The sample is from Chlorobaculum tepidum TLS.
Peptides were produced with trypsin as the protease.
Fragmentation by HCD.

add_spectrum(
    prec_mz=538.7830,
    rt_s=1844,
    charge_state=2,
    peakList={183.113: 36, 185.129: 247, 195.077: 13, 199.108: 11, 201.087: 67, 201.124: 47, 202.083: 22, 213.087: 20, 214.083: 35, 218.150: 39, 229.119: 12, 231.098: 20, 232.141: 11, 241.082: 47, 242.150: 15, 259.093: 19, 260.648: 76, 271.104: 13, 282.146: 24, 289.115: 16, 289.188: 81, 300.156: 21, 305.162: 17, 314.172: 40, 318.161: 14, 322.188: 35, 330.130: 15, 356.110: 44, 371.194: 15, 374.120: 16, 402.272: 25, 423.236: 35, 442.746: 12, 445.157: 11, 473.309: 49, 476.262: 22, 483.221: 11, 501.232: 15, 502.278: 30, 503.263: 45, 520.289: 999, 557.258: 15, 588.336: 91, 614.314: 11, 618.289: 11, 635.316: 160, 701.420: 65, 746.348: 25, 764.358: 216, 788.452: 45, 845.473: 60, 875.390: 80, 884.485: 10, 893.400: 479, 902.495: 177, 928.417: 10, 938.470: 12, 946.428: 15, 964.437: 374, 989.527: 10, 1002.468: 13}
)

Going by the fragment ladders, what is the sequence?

The precursor at m/z 538.7830, charge 2+, has a neutral mass of 1075.551 Da.

y ladder from the C-terminus, baseline water + proton = 19.018:
y2 218.150: +199.132 = a gap (could be A + K, in either order)
y3 289.188: +71.038 = A
y4 402.272: +113.084 = L/I
y5 473.309: +71.037 = A
y6 588.336: +115.027 = D
y7 701.420: +113.084 = L/I
y8 788.452: +87.032 = S
y9 845.473: +57.021 = G
y10 902.495: +57.022 = G
y11 989.527: +87.032 = S
From the final y ion to the full peptide (MH+): 87.03 = S

From these steps alone: SSGGSLDALA<199.132>. L is written for L/I.

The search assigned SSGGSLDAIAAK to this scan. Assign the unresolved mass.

199.132 = AK (calculated 199.132)
Calculated mass 1075.551 Da; observed 1075.551 Da.

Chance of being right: 99%
What each peak is: y2-NH3 (201.12), b3-H2O (214.08), y2 (218.15), b4-H2O (271.10), b4 (289.12), y3 (289.19), y4 (402.27), y9^2 (423.24), y10-H2O^2 (442.75), y5 (473.31), y6 (588.34), y7 (701.42), y8 (788.45), y9 (845.47), y10-H2O (884.49), y10 (902.50), y11 (989.53)
Probably mixed in: LAEEDPTFR/2 at m/z 539.26, with b2 (185.13), b3 (314.17), y2 (322.19), y4 (520.29), y5 (635.32), y6 (764.36), y7 (893.40), y8 (964.44)